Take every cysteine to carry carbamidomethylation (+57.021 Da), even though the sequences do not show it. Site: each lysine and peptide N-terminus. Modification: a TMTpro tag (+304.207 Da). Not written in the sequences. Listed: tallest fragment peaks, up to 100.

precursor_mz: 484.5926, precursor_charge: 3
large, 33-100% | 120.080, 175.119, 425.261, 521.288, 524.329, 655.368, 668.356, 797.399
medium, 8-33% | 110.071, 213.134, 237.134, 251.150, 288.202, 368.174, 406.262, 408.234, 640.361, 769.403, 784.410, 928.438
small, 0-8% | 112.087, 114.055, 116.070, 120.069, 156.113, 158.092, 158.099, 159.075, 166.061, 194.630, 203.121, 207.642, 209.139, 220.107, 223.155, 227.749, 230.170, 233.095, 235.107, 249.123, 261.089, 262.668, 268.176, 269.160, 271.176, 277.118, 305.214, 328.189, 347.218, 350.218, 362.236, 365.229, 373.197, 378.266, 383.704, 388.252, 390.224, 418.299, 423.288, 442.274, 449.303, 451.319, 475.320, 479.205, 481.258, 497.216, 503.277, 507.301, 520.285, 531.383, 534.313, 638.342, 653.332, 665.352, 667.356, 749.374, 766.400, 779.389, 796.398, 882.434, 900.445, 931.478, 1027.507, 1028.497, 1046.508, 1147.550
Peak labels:
ion	m/z
y1 +R	175.119
y2 +L	288.202
y3 +H	425.261
y3++	213.134
y4 +V	524.329
y4++	262.668
y5 +M	655.368
y5++	328.189
y6 +E	784.410
y7 +F	931.478
y8 +D	1046.508
b1 +T	406.262
b2 +D	521.288
b3 +F	668.356
b4 +E	797.399
b5 +M	928.438
b6 +V	1027.507
y1-NH3	158.092
y2-NH3	271.176
y3-NH3	408.234
y4-NH3	507.301
y5-NH3	638.342
y6-H2O	766.400
y6-H2O++	383.704
y8-H2O	1028.497
b2-H2O	503.277
b4-H2O	779.389
a1	378.266
a3	640.361
a4	769.403
a5	900.445
internal VH-CO	209.139
internal HL-CO	223.155
internal EM-CO	233.095
internal VH	237.134
internal FE-CO	249.123
internal HL	251.150
internal EM	261.089
internal FE	277.118
internal VHL	350.218
internal MVH	368.174
internal MVHL	481.258
internal EMVH	497.216
imm. H	110.071
imm. R-NH3	112.087
imm. F	120.080
tag ion	305.214
Hits:
1) TDFEMVHLR: 99%
Matched intensity: 91%
Order taken from the database: none

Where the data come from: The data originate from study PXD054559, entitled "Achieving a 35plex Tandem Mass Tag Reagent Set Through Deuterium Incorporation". The sample under study is from Homo sapiens. Recorded for this sample: material: cells. Proteolysis was carried out with trypsin. MS2 fragmentation method: HCD.